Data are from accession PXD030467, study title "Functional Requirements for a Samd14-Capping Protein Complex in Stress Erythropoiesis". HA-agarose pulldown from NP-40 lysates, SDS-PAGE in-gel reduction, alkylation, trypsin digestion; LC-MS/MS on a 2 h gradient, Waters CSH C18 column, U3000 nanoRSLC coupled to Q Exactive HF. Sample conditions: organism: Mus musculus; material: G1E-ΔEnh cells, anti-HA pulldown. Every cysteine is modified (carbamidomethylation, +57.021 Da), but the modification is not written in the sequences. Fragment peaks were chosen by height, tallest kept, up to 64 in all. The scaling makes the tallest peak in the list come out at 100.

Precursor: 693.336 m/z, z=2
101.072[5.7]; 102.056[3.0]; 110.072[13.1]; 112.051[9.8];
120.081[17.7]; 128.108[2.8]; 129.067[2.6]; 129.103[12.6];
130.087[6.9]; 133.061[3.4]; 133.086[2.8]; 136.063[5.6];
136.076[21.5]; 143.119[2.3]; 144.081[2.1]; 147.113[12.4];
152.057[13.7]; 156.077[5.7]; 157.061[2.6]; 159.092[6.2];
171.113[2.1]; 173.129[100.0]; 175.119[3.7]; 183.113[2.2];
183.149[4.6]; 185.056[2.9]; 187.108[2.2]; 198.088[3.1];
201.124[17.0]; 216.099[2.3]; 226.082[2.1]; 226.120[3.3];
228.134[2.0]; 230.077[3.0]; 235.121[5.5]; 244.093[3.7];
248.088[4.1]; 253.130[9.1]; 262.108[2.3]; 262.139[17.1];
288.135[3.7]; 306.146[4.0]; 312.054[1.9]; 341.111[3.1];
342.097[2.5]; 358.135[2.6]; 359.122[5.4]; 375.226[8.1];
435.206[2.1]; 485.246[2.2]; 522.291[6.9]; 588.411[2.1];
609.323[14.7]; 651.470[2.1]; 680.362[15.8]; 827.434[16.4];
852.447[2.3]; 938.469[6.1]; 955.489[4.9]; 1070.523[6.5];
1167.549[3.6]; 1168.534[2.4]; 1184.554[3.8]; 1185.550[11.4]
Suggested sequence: SLN(deam)N(deam)QFASFIDK - almost certain, 98%
Modified residues: deamidation on N3 and deamidation on N4; Elemental formula: C62H92N14O22; Neutral mass: 1384.657 Da; Stretches of unproven order: S1-L2
Matched peaks:
- imm Q, 101.072
- imm F, 120.081
- y1-H2O, 129.103
- y1-NH3, 130.087
- y1, 147.113
- a2, 173.129
- b2-H2O, 183.113
- b2, 201.124
- internal-N(deam)Q-CO, 216.099
- internal-N(deam)Q, 244.093
- y2, 262.139
- internal-FAS-H2O, 288.135
- internal-FAS, 306.146
- internal-N(deam)N(deam)Q, 359.122
- y3, 375.226
- y4, 522.291
- y5, 609.323
- y6, 680.362
- y7, 827.434
- y8-NH3, 938.469
- y8, 955.489
- y9, 1070.523
- y10-H2O, 1167.549
- y10-NH3, 1168.534
- y10, 1185.550